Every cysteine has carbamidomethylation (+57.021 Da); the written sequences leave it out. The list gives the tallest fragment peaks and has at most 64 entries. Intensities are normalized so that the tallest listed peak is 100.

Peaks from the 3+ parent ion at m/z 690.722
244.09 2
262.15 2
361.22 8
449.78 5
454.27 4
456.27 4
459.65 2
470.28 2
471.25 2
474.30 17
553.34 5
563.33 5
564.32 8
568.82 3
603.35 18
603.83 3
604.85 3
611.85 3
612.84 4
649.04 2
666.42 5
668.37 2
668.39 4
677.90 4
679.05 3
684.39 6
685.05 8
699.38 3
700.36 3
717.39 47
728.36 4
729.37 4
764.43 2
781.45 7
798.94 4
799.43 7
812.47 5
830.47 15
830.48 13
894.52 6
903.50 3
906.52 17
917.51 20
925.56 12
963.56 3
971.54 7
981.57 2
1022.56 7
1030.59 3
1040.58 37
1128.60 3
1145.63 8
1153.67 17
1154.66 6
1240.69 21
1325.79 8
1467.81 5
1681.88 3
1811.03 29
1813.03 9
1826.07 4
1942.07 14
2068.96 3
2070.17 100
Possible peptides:
- KMPLKDVIDLSINEIVSR (prob. 0.99)
Chemical formula: C91H160N24O28S | Explained intensity: 73% | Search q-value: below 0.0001 | Protein's organism: Caulobacter vibrioides | Measured neutral mass: 2069.144 Da | Order not shown by the fragments: P3-L4, K5-V7, S17-R18
Assignments:
262.15 y2
361.22 y3
474.30 y4
603.35 y5
717.39 y6
830.47 y7
917.51 y8
1030.59 y9
1811.03 y16
1942.07 y17
971.54 y17(2+)
470.28 b4
812.47 b7
925.56 b8
1040.58 b9
1153.67 b10
1240.69 b11
1467.81 b13
798.94 b14(2+)
699.38 y6-H2O
700.36 y6-NH3
1128.60 y10-NH3
454.27 b8-H2O(2+)
1022.56 b9-H2O
568.82 b10-NH3(2+)
611.85 b11-H2O(2+)
668.39 b12-H2O(2+)
685.05 prec-NH3(3+)
2070.17 prec
553.34 int PLKDV
666.42 int PLKDVI

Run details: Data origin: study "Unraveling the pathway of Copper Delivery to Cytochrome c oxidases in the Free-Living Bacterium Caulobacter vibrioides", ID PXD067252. Origin (species): Caulobacter vibrioides NA1000. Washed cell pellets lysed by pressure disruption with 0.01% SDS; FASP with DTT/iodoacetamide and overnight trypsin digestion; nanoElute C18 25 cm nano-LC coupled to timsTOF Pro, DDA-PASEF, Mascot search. Sample details: strain: NA1000; material: whole cells. Proteolysis: trypsin. Which instrument? timsTOF Pro.